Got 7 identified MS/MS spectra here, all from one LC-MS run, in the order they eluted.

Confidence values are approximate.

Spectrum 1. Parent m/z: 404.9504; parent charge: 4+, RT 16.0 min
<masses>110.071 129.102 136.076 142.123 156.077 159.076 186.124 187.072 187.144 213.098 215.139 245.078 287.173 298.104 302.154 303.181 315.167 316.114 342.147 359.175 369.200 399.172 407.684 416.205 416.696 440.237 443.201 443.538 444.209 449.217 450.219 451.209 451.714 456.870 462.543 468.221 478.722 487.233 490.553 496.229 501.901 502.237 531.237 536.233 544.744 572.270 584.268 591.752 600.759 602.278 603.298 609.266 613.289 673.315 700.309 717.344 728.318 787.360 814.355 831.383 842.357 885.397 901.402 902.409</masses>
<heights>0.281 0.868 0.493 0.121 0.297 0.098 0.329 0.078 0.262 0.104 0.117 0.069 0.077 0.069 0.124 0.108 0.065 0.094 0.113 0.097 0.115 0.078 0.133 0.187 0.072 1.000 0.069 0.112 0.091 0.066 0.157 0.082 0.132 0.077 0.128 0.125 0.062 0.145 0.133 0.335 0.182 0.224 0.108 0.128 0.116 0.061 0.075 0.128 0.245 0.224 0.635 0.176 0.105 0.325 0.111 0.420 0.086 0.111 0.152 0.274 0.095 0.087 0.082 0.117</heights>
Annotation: 156.08 -> y1 +H, 213.10 -> y2 +G, 369.20 -> y3 +R, 440.24 -> y4 +A, 603.30 -> y5 +Y, 302.15 -> y5^2+, 717.34 -> y6 +N, 359.18 -> y6^2+, 831.38 -> y7 +N, 902.41 -> y8 +A, 451.71 -> y8^2+, 487.23 -> y9^2+ +A, 544.74 -> y10^2+ +D, 609.27 -> y11^2+ +E, 673.32 -> y12^2+ +K, 449.22 -> y12^3+, 468.22 -> y13^3+ +G, 501.90 -> y14^3+ +T, 215.14 -> b2 +IT, 700.31 -> y6-17, 814.36 -> y7-17, 407.68 -> y7-17^2+, 885.40 -> y8-17, 443.20 -> y8-17^2+, 478.72 -> y9-17^2+, 536.23 -> y10-17^2+, 600.76 -> y11-17^2+, 187.14 -> a2, 159.08 -> int. TG, 186.12 -> int. GK, 187.07 -> int. DA, 245.08 -> int. ED, 287.17 -> int. TGK, 298.10 -> int. EDA-18, 315.17 -> int. GKE, 316.11 -> int. EDA, 444.21 -> int. KEDA, 110.07 -> imm. H, 136.08 -> imm. Y, 502.24 -> y14^3+ iso1
Top candidate: ITGKEDAANNYARGH
Chance of being right: 99%

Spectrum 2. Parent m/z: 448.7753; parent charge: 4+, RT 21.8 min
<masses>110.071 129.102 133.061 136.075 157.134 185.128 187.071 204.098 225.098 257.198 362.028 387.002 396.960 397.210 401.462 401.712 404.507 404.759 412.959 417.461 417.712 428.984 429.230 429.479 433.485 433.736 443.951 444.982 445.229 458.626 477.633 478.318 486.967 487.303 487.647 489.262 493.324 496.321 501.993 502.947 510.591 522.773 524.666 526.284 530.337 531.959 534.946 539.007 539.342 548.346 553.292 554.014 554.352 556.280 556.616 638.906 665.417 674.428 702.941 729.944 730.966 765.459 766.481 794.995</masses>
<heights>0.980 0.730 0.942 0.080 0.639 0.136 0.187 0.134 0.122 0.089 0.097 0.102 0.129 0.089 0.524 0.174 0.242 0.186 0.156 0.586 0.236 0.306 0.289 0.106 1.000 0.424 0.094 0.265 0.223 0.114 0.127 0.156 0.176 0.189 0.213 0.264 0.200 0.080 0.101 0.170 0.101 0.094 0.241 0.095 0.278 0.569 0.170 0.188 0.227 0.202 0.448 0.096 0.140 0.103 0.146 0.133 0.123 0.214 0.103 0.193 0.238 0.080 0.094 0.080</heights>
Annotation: 133.06 -> y1 +N, 204.10 -> y2 +A, 185.13 -> b2 +AI, 674.43 -> b12^2+, 730.97 -> b13^2+ +L, 487.65 -> b13^3+, 795.00 -> b14^2+ +Q, 530.34 -> b14^3+, 554.01 -> b15^3+ +A, 187.07 -> y2-17, 665.42 -> b12-18^2+, 157.13 -> a2, 110.07 -> imm. H, 554.35 -> b15^3+ iso1
Top candidate: AIKKKLTGIKHELQAN
Chance of being right: 90%

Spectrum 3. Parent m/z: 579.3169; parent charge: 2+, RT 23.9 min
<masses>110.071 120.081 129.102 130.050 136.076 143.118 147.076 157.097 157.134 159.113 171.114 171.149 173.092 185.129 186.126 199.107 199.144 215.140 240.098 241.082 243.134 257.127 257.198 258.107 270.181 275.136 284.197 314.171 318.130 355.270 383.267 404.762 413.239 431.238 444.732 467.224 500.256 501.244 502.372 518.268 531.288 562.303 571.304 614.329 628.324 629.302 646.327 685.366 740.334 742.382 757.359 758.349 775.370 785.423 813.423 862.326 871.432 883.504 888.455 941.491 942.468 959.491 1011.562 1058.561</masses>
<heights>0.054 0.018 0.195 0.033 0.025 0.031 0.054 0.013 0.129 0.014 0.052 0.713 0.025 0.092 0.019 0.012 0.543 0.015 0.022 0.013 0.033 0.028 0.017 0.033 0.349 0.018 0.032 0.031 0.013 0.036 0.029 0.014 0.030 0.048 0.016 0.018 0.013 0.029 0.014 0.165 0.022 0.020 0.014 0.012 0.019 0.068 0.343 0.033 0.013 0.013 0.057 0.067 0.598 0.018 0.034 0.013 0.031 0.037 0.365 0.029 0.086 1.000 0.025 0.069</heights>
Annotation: 147.08 -> y1 +Q, 275.14 -> y2 +Q, 431.24 -> y3 +R, 518.27 -> y4 +S, 646.33 -> y5 +Q, 775.37 -> y6 +E, 888.46 -> y7 +L, 444.73 -> y7^2+, 959.49 -> y8 +A, 1058.56 -> y9 +V, 199.14 -> b2 +VV, 270.18 -> b3 +A, 383.27 -> b4 +L, 883.50 -> b8, 1011.56 -> b9 +Q, 130.05 -> y1-17, 257.13 -> y2-18, 258.11 -> y2-17, 500.26 -> y4-18, 501.24 -> y4-17, 629.30 -> y5-17, 757.36 -> y6-18, 758.35 -> y6-17, 871.43 -> y7-17, 942.47 -> y8-17, 171.15 -> a2, 355.27 -> a4, 143.12 -> int. VA-28, 157.13 -> int. AL-28, 171.11 -> int. VA, 185.13 -> int. AL, 215.14 -> int. LE-28, 243.13 -> int. LE, 284.20 -> int. VAL, 314.17 -> int. ALE, 413.24 -> int. VALE
Top candidate: VVALEQSRQQ
Chance of being right: 99%

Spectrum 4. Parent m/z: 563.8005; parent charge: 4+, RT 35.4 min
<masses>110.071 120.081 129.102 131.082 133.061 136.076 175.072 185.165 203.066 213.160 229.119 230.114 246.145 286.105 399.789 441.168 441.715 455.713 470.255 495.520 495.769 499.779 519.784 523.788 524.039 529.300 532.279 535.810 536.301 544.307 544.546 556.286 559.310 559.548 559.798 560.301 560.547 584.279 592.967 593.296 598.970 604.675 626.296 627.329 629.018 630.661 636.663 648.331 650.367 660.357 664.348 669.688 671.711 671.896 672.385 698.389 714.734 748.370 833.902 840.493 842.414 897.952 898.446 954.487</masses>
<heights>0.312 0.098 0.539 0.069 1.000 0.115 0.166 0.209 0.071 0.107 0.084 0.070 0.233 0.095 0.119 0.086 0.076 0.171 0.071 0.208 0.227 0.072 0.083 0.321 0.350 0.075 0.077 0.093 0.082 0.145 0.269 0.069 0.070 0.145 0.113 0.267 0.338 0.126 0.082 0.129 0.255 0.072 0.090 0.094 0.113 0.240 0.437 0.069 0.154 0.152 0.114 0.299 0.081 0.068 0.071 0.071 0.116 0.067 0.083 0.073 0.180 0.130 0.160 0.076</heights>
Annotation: 133.06 -> y1 +N, 246.15 -> y2 +I, 671.90 -> y13^2+, 604.68 -> y17^3+, 650.37 -> y18^3+ +H, 203.07 -> b2 +DS, 441.17 -> b4 +TH, 626.30 -> b6 +GK, 455.71 -> b8^2+ +FH, 584.28 -> b11^2+ +GTV, 648.33 -> b12^2+ +K, 748.37 -> b14^2+ +AE, 833.90 -> b16^2+ +NG, 897.95 -> b17^2+ +K, 598.97 -> b17^3+, 954.49 -> b18^2+ +L, 636.66 -> b18^3+, 669.69 -> b19^3+ +V, 229.12 -> y2-17, 286.11 -> b3-18, 175.07 -> a2, 559.55 -> precursor-17^4+, 185.17 -> int. LV-28, 213.16 -> int. LV, 470.26 -> int. HGKF, 110.07 -> imm. H, 120.08 -> imm. F, 559.80 -> precursor-17^4+ iso1, 898.45 -> b17^2+ iso1
Top candidate: DSTHGKFHGTVKAENGKLVIN
Chance of being right: 99%

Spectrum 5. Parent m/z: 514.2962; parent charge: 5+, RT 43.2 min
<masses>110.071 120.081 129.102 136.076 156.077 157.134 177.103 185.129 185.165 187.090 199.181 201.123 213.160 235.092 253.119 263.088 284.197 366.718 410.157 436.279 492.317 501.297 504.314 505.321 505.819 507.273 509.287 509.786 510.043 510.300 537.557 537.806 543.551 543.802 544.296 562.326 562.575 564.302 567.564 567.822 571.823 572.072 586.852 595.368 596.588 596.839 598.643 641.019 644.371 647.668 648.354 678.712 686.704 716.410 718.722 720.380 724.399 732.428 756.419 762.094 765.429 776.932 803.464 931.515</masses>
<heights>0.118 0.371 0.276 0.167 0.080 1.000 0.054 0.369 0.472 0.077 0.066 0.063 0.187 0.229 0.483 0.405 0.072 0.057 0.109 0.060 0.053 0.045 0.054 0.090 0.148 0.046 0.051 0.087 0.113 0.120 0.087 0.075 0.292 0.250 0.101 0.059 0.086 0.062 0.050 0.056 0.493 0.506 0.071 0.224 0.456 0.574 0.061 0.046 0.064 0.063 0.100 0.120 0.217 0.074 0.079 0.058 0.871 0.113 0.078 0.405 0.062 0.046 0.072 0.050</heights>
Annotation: 156.08 -> y1 +H, 595.37 -> y5, 732.43 -> y6 +H, 366.72 -> y6^2+, 803.46 -> y7 +A, 931.52 -> y8 +Q, 586.85 -> y10^2+ +KL, 644.37 -> y11^2+ +D, 686.70 -> y18^3+, 724.40 -> y19^3+ +L, 762.09 -> y20^3+ +L, 185.13 -> b2 +AI, 284.20 -> b3 +V, 567.82 -> b11-18^2+, 157.13 -> a2, 110.07 -> imm. H
Top candidate: AIVLLDREQGGKDKLQAHGIRLH
Chance of being right: 99%

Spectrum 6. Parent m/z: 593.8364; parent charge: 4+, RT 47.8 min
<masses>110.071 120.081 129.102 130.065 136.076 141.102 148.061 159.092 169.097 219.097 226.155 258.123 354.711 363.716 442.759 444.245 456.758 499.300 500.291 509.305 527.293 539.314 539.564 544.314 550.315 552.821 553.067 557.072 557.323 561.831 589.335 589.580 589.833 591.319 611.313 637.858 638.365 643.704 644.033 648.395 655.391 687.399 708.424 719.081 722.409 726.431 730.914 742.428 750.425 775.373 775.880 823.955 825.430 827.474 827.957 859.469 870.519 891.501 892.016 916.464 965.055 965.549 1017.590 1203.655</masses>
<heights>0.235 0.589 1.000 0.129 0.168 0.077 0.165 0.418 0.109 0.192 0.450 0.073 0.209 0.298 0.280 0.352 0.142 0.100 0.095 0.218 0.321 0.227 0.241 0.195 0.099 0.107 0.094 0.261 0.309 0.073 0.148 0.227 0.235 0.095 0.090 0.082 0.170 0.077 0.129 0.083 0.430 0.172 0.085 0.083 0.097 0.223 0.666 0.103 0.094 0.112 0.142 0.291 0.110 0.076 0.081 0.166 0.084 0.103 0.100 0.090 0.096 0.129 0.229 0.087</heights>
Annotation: 148.06 -> y1 +E, 219.10 -> y2 +A, 444.25 -> y4 +PK, 591.32 -> y5 +F, 637.86 -> y11^2+, 687.40 -> y12^2+ +V, 730.91 -> y13^2+ +S, 823.96 -> y14^2+ +W, 859.47 -> y15^2+ +A, 527.29 -> b5, 655.39 -> b6 +K, 726.43 -> b7 +A, 363.72 -> b7^2+, 456.76 -> b8^2+ +W, 827.47 -> b15^2+, 891.50 -> b16^2+ +K, 965.06 -> b17^2+ +F, 643.70 -> b17^3+, 742.43 -> b20^3+ +PKA, 722.41 -> y13-17^2+, 638.37 -> b6-17, 708.42 -> b7-18, 354.71 -> b7-18^2+, 499.30 -> a5, 589.34 -> precursor-18^4+, 589.58 -> precursor-17^4+, 226.16 -> int. PK, 258.12 -> int. AW, 120.08 -> imm. F, 159.09 -> imm. W, 589.83 -> precursor-17^4+ iso1, 644.03 -> b17^3+ iso1, 965.55 -> b17^2+ iso1
Top candidate: GERALKAWSVARLSQKFPKAE
Chance of being right: 99%

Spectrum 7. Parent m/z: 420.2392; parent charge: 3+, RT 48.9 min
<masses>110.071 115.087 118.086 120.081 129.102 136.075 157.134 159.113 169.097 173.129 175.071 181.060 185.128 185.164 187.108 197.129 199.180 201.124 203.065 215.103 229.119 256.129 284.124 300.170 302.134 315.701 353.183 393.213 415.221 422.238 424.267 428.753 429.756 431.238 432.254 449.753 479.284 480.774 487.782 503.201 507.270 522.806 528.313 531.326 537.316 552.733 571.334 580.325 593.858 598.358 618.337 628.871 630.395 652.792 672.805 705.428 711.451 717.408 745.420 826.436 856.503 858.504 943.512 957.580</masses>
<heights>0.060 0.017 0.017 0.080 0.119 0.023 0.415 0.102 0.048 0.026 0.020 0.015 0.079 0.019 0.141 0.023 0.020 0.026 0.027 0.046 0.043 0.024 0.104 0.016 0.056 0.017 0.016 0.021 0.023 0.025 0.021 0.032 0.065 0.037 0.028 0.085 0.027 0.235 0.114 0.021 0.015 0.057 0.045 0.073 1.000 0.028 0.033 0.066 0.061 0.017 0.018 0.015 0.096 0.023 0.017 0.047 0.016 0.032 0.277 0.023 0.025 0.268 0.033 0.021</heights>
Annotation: 432.25 -> y3 +RKE, 531.33 -> y4 +V, 630.40 -> y5 +V, 315.70 -> y5^2+, 745.42 -> y6 +D, 858.50 -> y7 +L, 429.76 -> y7^2+, 957.58 -> y8 +V, 522.81 -> y9^2+ +S, 580.33 -> y10^2+ +D, 215.10 -> b2 +VD, 302.13 -> b3 +S, 284.12 -> b3-18, 187.11 -> a2, 415.22 -> int. DSVL
Top candidate: VDSVLDVVRKE
Chance of being right: 99%

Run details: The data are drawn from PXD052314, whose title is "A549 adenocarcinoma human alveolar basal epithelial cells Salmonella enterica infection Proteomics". Species listed for the study: Escherichia coli and Homo sapiens. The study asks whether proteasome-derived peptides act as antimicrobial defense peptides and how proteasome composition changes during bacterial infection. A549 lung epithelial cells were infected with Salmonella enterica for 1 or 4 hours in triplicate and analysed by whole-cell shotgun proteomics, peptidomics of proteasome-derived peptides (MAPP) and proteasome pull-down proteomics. A549 cells infected with Salmonella enterica; MAPP proteasome-peptide isolation, proteasome pull-down and whole-cell extract; trypsin digestion for shotgun; label-free LC-MS/MS on Orbitrap Exploris 480. Recorded for this sample: strain: A549; material: cells. Was there a digestion step? No, the peptides were measured without protease treatment. Acquisition: HCD on Orbitrap Exploris 480.